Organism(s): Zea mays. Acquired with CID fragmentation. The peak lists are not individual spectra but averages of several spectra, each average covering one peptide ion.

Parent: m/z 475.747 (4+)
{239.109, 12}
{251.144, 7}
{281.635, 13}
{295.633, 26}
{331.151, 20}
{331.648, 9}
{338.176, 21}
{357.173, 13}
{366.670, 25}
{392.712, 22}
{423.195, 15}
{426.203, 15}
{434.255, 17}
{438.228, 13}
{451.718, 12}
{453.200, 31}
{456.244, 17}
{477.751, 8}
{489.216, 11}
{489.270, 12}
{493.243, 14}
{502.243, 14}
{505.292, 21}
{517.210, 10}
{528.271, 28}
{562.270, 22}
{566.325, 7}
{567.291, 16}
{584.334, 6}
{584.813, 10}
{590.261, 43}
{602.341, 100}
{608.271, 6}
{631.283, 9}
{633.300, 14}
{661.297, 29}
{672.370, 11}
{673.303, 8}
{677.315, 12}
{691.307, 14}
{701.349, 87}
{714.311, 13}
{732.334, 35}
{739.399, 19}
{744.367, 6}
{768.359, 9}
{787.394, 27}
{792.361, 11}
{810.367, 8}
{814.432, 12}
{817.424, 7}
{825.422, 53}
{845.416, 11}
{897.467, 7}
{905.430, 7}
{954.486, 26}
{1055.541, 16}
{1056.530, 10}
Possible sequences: {"THVDHAALTGASHPASTVK": 0.99}
Modifications: none
Molecular formula: C81H130N26O27
Explained intensity: 62%
Bonds covered: 13 of 18
Fragment assignments: 434.255 [y(4)] | 505.292 [y(5)] | 602.341 [y(6)] | 739.399 [y(7)] | 897.467 [y(9)] | 954.486 [y(10)] | 477.751 [y(10)(2+)] | 1055.541 [y(11)] | 528.271 [y(11)(2+)] | 584.813 [y(12)(2+)] | 239.109 [b(2)] | 338.176 [b(3)] | 453.200 [b(4)] | 590.261 [b(5)] | 295.633 [b(5)(2+)] | 661.297 [b(6)] | 331.151 [b(6)(2+)] | 732.334 [b(7)] | 366.670 [b(7)(2+)] | 845.416 [b(8)] | 502.243 [b(10)(2+)] | 584.334 [y(6)-H2O] | 493.243 [b(10)-H2O(2+)] | 768.359 [b(16)-H2O(2+)] | 562.270 [a(5)] | 633.300 [a(6)] | 817.424 [a(8)] | 357.173 [int. PAST] | 423.195 [int. VDHA] | 456.244 [int. PASTV] | 489.216 [int. HVDH] | 331.648 [b(6)(2+) isotope] | 1056.530 [y(11) isotope]